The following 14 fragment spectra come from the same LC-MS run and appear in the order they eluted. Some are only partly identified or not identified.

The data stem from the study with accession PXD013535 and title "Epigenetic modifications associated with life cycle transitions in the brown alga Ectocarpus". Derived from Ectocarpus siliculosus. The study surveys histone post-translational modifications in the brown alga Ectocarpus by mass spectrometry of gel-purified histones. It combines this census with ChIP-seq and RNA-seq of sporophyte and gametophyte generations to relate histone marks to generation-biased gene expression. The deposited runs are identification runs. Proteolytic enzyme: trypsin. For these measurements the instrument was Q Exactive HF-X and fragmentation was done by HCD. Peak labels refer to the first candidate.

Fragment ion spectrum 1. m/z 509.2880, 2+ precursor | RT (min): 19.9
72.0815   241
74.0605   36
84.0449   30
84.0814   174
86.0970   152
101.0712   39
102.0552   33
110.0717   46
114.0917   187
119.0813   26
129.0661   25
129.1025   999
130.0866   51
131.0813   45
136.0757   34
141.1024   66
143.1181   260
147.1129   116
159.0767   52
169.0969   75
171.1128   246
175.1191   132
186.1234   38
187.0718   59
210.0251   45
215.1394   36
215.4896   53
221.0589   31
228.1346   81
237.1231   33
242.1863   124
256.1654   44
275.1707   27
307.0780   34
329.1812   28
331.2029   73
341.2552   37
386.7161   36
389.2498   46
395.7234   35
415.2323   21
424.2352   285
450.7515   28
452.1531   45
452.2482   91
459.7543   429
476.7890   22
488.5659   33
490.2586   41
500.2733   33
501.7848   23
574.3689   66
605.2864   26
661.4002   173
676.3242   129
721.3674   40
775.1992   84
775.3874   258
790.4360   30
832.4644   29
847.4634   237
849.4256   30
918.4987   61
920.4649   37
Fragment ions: 175.1191: y1 | 389.2498: y3 | 574.3689: y5 | 661.4002: y6 | 331.2029: y6(2+) | 790.4360: y7 | 395.7234: y7(2+) | 847.4634: y8 | 424.2352: y8(2+) | 918.4987: y9 | 459.7543: y9(2+) | 171.1128: b2 | 228.1346: b3 | 386.7161: y7-18(2+) | 415.2323: y8-18(2+) | 450.7515: y9-18(2+) | 143.1181: a2 | 101.0712: int AG-28 | 129.0661: int AG | 159.0767: int GE-28 | 186.1234: int GK | 187.0718: int GE | 215.1394: int LT | 242.1863: int KL | 72.0815: immonium V | 74.0605: immonium T | 84.0449: immonium E-18 | 84.0814: immonium K-17 | 86.0970: immonium L/I | 102.0552: immonium E
Likeliest peptide: VAGESGKLTR - confident
PTMs: none; Mass error: -0.0 ppm; Intensity explained: 53%; Taxon: Ectocarpus siliculosus

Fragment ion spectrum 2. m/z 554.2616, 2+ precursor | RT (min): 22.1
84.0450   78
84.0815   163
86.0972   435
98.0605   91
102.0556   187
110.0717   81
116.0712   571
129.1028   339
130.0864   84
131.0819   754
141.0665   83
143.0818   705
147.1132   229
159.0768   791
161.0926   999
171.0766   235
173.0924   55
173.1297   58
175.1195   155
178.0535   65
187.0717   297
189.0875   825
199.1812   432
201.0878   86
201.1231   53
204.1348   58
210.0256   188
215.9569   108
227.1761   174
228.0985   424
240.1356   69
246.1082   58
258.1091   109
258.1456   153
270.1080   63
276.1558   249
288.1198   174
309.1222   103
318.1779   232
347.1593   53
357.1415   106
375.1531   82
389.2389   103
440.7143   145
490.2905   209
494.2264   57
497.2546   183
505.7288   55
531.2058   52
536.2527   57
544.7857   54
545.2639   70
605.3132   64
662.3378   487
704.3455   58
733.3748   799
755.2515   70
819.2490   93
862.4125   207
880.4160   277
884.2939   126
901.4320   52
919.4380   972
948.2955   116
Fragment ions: 147.1132: y1 | 276.1558: y2 | 389.2389: y3 | 490.2905: y4 | 605.3132: y5 | 662.3378: y6 | 733.3748: y7 | 862.4125: y8 | 919.4380: y9 | 189.0875: b2 | 246.1082: b3 | 375.1531: b4 | 129.1028: y1-18 | 130.0864: y1-17 | 258.1456: y2-18 | 901.4320: y9-18 | 171.0766: b2-18 | 228.0985: b3-18 | 357.1415: b4-18 | 161.0926: a2 | 347.1593: a4 | 545.2639: prec-18(2+) | 131.0819: int TG-28 | 141.0665: int TG-18 | 159.0768: int TG | 173.0924: int EA-28 | 187.0717: int GE | 201.0878: int EA | 258.1091: int GEA | 270.1080: int TGE-18 | 288.1198: int TGE | 84.0450: immonium E-18 | 84.0815: immonium K-17 | 86.0972: immonium L/I | 102.0556: immonium E
Likeliest peptide: STGEAGDTIEK - confident
PTMs: none; Mass error: -0.5 ppm; Intensity explained: 69%; Taxon: Ectocarpus siliculosus

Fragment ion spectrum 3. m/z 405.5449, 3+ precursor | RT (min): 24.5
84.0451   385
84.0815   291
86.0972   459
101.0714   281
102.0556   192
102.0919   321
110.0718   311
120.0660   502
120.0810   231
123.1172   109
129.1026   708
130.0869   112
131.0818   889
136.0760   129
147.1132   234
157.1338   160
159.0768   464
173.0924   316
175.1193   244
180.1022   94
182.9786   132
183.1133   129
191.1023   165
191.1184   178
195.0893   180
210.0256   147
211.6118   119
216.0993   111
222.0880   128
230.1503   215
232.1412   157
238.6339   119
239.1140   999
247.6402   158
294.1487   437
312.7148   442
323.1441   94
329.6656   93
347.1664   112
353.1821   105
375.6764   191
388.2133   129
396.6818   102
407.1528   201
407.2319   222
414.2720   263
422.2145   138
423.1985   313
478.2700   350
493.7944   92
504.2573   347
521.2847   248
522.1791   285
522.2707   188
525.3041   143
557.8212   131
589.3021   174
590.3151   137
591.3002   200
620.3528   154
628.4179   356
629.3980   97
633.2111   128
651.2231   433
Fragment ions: 147.1132: y1 | 294.1487: y2 | 407.2319: y3 | 478.2700: y4 | 239.1140: b2 | 423.1985: b4 | 522.2707: b5 | 129.1026: y1-18 | 130.0869: y1-17 | 230.1503: y2-64 | 414.2720: y4-64 | 589.3021: y5-17 | 504.2573: b5-18 | 84.0451: immonium Q-17 | 84.0815: immonium K-17 | 86.0972: immonium L/I | 101.0714: immonium Q | 110.0718: immonium H
Likeliest peptide: THPSVSQAIM[+15.9949]K - confident
PTMs: oxidation on M10; Mass error: +0.3 ppm; Intensity explained: 40%; Taxon: Ectocarpus siliculosus

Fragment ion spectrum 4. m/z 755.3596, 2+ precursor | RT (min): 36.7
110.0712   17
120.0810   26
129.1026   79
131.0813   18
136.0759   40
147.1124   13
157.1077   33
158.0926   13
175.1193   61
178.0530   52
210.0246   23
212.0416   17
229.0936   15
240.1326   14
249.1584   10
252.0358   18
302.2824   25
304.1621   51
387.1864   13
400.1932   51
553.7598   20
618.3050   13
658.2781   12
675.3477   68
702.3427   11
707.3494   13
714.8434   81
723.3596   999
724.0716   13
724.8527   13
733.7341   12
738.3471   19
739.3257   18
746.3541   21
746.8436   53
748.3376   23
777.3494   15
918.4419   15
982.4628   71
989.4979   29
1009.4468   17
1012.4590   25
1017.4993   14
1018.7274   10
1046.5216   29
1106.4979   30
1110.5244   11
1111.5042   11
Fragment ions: 175.1193: y1 | 1110.5244: y10 | 400.1932: b3 | 658.2781: b5 | 1017.4993: b8 | 157.1077: y1-18 | 158.0926: y1-17 | 1046.5216: y10-64 | 989.4979: a8 | 723.3596: prec-64(2+) | 746.3541: prec-18(2+) | 746.8436: prec-17(2+) | 120.0810: immonium F
Likeliest peptide: RQDEEFIVM[+15.9949]GGGR - fairly confident
PTMs: oxidation on M9; Mass error: +0.3 ppm; Intensity explained: 60%; Taxon: Ectocarpus siliculosus

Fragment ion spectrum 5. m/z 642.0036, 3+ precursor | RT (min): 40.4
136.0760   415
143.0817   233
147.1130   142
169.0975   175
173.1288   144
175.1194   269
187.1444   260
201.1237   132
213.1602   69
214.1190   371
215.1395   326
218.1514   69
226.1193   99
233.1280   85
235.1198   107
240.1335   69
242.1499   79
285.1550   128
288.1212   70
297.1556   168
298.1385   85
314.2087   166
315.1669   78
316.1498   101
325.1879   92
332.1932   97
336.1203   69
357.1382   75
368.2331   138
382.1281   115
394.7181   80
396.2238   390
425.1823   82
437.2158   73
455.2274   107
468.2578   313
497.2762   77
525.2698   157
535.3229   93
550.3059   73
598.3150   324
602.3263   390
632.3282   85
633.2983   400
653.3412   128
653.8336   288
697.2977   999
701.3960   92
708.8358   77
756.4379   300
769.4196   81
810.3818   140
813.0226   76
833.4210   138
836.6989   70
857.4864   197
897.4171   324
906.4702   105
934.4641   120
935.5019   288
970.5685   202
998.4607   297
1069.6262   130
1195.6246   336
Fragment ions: 175.1194: y1 | 602.3263: y5 | 701.3960: y6 | 935.5019: y8 | 468.2578: y8(2+) | 1195.6246: y10 | 598.3150: y10(2+) | 201.1237: b2 | 316.1498: b3 | 653.3412: y11-18(2+) | 653.8336: y11-17(2+) | 298.1385: b3-18 | 173.1288: a2 | 288.1212: int DAT | 136.0760: immonium Y
Likeliest peptide: LSDATLQPYPHVPKSDR - confident
PTMs: none; Mass error: +2.0 ppm; Intensity explained: 29%; Taxon: Ectocarpus siliculosus
Likely also present: AAAATSIPDM[+15.9949]YR, 2+, precursor 641.81. Ions: 143.0817: b2 | 214.1190: b3 | 285.1550: b4 | 697.2977: y5 | 810.3818: y6 | 897.4171: y7 | 998.4607: y8

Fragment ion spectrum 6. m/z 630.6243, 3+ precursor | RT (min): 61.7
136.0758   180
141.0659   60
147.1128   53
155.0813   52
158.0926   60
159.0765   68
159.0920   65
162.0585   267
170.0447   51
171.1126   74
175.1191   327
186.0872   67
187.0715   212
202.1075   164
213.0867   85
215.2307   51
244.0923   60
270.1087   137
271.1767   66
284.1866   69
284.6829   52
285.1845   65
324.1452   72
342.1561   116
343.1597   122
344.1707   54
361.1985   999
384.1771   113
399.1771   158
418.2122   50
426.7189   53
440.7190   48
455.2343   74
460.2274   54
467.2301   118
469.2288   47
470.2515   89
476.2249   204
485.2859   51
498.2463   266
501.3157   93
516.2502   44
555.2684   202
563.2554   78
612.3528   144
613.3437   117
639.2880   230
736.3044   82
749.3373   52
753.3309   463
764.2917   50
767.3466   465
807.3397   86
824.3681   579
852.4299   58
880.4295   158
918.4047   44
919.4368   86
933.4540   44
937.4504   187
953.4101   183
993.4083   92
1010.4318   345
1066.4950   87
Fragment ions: 175.1191: y1 | 361.1985: y2 | 476.2249: y3 | 639.2880: y4 | 753.3309: y5 | 824.3681: y6 | 953.4101: y7 | 1010.4318: y8 | 342.1561: b3 | 399.1771: b4 | 498.2463: b5 | 555.2684: b6 | 767.3466: b8 | 384.1771: b8(2+) | 880.4295: b9 | 440.7190: b9(2+) | 937.4504: b10 | 469.2288: b10(2+) | 1066.4950: b11 | 158.0926: y1-17 | 344.1707: y2-17 | 736.3044: y5-17 | 807.3397: y6-17 | 993.4083: y8-17 | 324.1452: b3-18 | 749.3373: b8-18 | 919.4368: b10-18 | 460.2274: b10-18(2+) | 470.2515: a5 | 852.4299: a9 | 155.0813: int GP | 159.0765: int GE-28 | 171.1126: int LG | 186.0872: int AN | 187.0715: int GE | 213.0867: int PD | 270.1087: int GPD | 136.0758: immonium Y | 159.0920: immonium W
Likeliest peptide: GFHGVGPDLGEANYDWR - confident
PTMs: none; Mass error: +1.0 ppm; Intensity explained: 77%

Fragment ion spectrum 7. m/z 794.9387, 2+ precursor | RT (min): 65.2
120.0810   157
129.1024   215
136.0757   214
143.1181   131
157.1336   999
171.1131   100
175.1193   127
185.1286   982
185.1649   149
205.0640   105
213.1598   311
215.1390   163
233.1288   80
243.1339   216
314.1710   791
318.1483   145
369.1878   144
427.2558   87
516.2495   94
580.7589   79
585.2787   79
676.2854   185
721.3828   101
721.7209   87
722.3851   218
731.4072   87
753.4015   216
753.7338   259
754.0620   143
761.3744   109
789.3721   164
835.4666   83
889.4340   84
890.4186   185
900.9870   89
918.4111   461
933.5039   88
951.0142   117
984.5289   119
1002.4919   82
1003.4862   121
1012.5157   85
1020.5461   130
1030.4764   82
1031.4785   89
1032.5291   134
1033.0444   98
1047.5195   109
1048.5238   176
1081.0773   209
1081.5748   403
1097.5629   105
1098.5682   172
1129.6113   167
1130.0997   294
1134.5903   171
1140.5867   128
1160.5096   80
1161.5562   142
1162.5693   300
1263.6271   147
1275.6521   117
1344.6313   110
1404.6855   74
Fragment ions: 175.1193: y1 | 722.3851: y6 | 835.4666: y7 | 1020.5461: y10 | 1134.5903: y11 | 1263.6271: y12 | 213.1598: b2 | 185.1649: a2 | 136.0757: immonium Y
Likeliest peptide: VLIENGGAIGVEYVR - fairly confident
PTMs: none; Mass error: +0.5 ppm; Intensity explained: 13%; Taxon: Ectocarpus siliculosus

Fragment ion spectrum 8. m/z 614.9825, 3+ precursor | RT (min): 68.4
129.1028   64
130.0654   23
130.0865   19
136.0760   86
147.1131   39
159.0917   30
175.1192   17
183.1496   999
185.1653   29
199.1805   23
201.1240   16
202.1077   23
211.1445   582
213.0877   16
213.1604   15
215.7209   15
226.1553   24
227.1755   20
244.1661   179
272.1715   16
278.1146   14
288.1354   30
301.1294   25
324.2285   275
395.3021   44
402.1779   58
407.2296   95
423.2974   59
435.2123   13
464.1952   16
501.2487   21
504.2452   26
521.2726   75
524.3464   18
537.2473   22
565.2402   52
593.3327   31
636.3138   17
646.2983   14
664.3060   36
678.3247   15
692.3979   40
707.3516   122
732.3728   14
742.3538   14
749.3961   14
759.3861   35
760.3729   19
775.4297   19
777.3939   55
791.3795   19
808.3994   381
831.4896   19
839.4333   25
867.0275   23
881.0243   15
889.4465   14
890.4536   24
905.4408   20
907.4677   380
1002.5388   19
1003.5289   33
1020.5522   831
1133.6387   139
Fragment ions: 147.1131: y1 | 593.3327: y5 | 692.3979: y6 | 839.4333: y7 | 707.3516: y12(2+) | 791.3795: b7 | 905.4408: b8 | 129.1028: y1-18 | 130.0865: y1-17 | 775.4297: y7-64 | 213.0877: b2-18 | 136.0760: immonium Y
Likeliest peptide: [+42.0106]-STAKPTYNVM[+15.9949]VFDAIK - fairly confident
PTMs: acetylation on the N-terminus and oxidation on M10; Mass error: +1.3 ppm; Intensity explained: 9%

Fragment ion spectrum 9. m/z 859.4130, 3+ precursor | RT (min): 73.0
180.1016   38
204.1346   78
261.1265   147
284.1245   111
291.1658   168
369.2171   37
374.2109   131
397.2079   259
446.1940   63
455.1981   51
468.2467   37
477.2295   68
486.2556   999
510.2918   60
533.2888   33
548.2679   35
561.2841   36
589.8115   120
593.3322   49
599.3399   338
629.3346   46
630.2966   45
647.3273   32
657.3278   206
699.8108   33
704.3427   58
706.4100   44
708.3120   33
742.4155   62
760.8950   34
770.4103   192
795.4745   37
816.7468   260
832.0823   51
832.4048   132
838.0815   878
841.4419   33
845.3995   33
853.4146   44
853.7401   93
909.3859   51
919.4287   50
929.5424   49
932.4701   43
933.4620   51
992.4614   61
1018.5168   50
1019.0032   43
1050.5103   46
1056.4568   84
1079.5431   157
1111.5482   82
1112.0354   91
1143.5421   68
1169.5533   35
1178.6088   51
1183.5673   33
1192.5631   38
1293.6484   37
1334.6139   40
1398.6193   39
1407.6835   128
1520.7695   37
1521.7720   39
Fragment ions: 204.1346: y2 | 291.1658: y3 | 477.2295: y5 | 548.2679: y6 | 647.3273: y7 | 932.4701: y9 | 1079.5431: y10 | 1178.6088: y11 | 589.8115: y11(2+) | 1293.6484: y12 | 1407.6835: y13 | 704.3427: y13(2+) | 1520.7695: y14 | 760.8950: y14(2+) | 561.2841: b5 | 708.3120: b6 | 909.3859: b8 | 455.1981: b8(2+) | 1056.4568: b9 | 1169.5533: b10 | 1398.6193: b12 | 699.8108: b12(2+) | 1050.5103: b18(2+) | 1143.5421: b20(2+) | 629.3346: y7-18 | 446.1940: b8-18(2+) | 992.4614: b9-64 | 1334.6139: b12-64 | 533.2888: a5 | 838.0815: prec-64(3+) | 853.4146: prec-18(3+) | 853.7401: prec-17(3+) | 1521.7720: y14+i
Likeliest peptide: RGM[+15.9949]SIM[+15.9949]NSFINDVFERVAGESGK - confident
PTMs: oxidation on M3 and oxidation on M6; Mass error: +0.5 ppm; Intensity explained: 43%; Taxon: Ectocarpus siliculosus

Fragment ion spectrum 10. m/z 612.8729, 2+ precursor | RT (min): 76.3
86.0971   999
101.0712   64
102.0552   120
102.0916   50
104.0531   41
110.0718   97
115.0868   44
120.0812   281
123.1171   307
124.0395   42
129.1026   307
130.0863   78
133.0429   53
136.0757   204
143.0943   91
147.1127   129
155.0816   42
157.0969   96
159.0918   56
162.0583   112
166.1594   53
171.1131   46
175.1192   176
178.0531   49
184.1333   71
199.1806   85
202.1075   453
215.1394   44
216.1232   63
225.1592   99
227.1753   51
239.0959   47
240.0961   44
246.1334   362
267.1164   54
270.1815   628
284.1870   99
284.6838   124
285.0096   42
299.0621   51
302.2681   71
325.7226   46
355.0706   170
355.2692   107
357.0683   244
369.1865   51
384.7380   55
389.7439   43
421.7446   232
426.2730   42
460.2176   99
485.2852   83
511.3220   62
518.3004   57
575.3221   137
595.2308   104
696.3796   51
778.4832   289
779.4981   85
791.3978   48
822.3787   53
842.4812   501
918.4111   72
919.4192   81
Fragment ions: 147.1127: y1 | 575.3221: y5 | 842.4812: y8 | 421.7446: y8(2+) | 157.0969: b2 | 270.1815: b3 | 130.0863: y1-17 | 511.3220: y5-64 | 778.4832: y8-64 | 389.7439: y8-64(2+) | 129.1026: a2 | 86.0971: immonium L/I | 104.0531: immonium M
Likeliest peptide: VGLLPGLPM[+15.9949]ALK - fairly confident
PTMs: oxidation on M9; Mass error: +0.1 ppm; Intensity explained: 41%; Taxon: Ectocarpus siliculosus

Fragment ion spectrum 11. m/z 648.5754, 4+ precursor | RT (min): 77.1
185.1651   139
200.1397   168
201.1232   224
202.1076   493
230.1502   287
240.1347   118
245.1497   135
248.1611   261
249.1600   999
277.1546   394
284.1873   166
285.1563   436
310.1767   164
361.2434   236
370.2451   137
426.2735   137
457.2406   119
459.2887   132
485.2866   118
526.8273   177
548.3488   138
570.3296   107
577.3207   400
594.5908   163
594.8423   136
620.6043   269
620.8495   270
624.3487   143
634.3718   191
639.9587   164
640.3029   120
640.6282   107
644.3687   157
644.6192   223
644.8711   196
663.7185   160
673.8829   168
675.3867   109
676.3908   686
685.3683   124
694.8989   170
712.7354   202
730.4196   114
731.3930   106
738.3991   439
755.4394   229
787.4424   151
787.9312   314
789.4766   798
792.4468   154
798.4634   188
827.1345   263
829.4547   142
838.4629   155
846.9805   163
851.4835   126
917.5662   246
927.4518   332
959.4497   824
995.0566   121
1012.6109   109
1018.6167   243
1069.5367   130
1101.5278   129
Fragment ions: 310.1767: y2 | 457.2406: y3 | 570.3296: y4 | 959.4497: y15(2+) | 1101.5278: y18(2+) | 277.1546: b2 | 927.4518: y15-64(2+) | 249.1600: a2 | 285.1563: int IGN
Likeliest peptide: LYIGNLPMDM[+15.9949]KEKDLEDIFYK - tentative / LYIGNLPM[+15.9949]DMKEKDLEDIFYK - doubtful
The site of the modification is ambiguous.
Taxon: Ectocarpus siliculosus

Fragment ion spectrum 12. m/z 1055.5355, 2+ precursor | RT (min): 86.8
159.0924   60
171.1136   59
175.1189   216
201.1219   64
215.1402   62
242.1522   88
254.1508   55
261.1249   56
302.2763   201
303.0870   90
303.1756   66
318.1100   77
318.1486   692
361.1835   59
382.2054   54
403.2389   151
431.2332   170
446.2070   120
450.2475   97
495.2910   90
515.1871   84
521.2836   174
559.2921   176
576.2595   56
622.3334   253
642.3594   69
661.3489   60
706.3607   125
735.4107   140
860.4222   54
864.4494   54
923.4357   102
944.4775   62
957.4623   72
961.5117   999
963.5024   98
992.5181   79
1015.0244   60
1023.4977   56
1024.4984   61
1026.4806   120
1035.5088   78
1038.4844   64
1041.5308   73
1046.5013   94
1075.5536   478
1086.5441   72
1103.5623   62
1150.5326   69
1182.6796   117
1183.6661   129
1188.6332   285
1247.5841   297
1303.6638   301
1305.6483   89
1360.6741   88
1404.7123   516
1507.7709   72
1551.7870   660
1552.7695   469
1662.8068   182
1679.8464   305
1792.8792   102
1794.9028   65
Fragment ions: 175.1189: y1 | 303.1756: y2 | 450.2475: y3 | 521.2836: y4 | 622.3334: y5 | 735.4107: y6 | 864.4494: y7 | 961.5117: y8 | 1075.5536: y9 | 1188.6332: y10 | 1303.6638: y11 | 1404.7123: y12 | 1551.7870: y13 | 1679.8464: y14 | 171.1136: b2 | 318.1486: b3 | 431.2332: b4 | 559.2921: b5 | 706.3607: b6 | 1035.5088: b9 | 944.4775: y8-17 | 1662.8068: y14-17 | 254.1508: b3-64 | 495.2910: b5-64 | 642.3594: b6-64 | 403.2389: a4 | 215.1402: int LT | 242.1522: int IQ | 261.1249: int M[+15.9949]I | 446.2070: int GM[+15.9949]IQ
Likeliest peptide: LGM[+15.9949]IQFTDLNPELTAFQR - confident
PTMs: oxidation on M3; Mass error: -0.0 ppm; Intensity explained: 67%; Taxon: Ectocarpus siliculosus

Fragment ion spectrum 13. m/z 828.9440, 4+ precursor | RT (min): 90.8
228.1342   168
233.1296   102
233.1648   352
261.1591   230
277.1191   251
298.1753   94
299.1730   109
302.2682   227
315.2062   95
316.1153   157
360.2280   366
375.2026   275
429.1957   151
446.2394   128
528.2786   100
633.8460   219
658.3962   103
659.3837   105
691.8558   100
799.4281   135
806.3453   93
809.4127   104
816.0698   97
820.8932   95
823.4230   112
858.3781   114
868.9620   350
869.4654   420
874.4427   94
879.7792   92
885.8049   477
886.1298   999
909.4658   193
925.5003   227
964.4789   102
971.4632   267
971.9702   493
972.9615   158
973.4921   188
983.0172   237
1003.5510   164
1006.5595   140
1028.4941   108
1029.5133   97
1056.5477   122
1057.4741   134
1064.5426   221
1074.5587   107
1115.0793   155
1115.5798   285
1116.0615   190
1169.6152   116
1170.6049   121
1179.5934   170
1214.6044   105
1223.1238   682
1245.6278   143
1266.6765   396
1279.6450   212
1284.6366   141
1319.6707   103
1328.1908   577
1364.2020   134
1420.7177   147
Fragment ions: 799.4281: y6 | 1056.5477: y8 | 1169.6152: y9 | 1284.6366: y10 | 868.9620: y15(2+) | 925.5003: y16(2+) | 983.0172: y17(2+) | 1064.5426: y18(2+) | 1115.0793: y19(2+) | 1179.5934: y20(2+) | 1223.1238: y21(2+) | 1279.6450: y22(2+) | 1328.1908: y23(2+) | 885.8049: y23(3+) | 909.4658: y24(3+) | 1420.7177: y25(2+) | 360.2280: b3 | 658.3962: b6 | 1170.6049: y20-18(2+) | 1214.6044: y21-17(2+) | 1319.6707: y23-17(2+) | 1006.5595: b19-17(2+) | 228.1342: int LGG | 298.1753: int PLS | 375.2026: int FLN | 446.2394: int FLNA | 869.4654: y15(2+)+i | 1115.5798: y19(2+)+i
Likeliest peptide: VIFLNAPLSETYDLGGPLKDLEQGYYLKR - confident
PTMs: none; Mass error: +0.8 ppm; Intensity explained: 49%; Taxon: Ectocarpus siliculosus

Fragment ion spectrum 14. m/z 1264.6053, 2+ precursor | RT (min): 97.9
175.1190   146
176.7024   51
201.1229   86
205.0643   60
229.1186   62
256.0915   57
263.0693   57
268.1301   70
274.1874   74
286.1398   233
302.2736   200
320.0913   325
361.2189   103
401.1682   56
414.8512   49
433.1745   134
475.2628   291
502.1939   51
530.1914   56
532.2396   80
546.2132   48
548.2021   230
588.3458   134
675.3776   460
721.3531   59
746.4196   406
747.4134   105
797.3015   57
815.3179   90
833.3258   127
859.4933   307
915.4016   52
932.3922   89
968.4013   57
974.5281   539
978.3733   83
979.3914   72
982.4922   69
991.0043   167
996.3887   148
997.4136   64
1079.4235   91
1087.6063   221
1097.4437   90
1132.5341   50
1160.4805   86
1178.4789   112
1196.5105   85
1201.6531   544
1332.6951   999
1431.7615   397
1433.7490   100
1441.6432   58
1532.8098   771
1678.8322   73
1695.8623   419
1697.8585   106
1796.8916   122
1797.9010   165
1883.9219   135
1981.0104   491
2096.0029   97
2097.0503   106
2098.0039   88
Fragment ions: 175.1190: y1 | 274.1874: y2 | 361.2189: y3 | 475.2628: y4 | 588.3458: y5 | 675.3776: y6 | 746.4196: y7 | 859.4933: y8 | 974.5281: y9 | 1087.6063: y10 | 1201.6531: y11 | 1332.6951: y12 | 1431.7615: y13 | 1532.8098: y14 | 1695.8623: y15 | 1981.0104: y18 | 991.0043: y18(2+) | 229.1186: b2 | 286.1398: b3 | 433.1745: b4 | 548.2021: b5 | 833.3258: b8 | 996.3887: b9 | 1097.4437: b10 | 1196.5105: b11 | 1678.8322: y15-17 | 982.4922: y18-17(2+) | 268.1301: b3-18 | 530.1914: b5-18 | 815.3179: b8-18 | 932.3922: b9-64 | 1079.4235: b10-18 | 201.1229: a2 | 968.4013: a9 | 205.0643: int GM[+15.9949] | 263.0693: int M[+15.9949]D | 320.0913: int GM[+15.9949]D | 401.1682: int DPST
Likeliest peptide: DLGM[+15.9949]DPSTYTVMNLDLASLNSVR - confident
PTMs: oxidation on M4; Mass error: +1.0 ppm; Intensity explained: 80%; Taxon: Ectocarpus siliculosus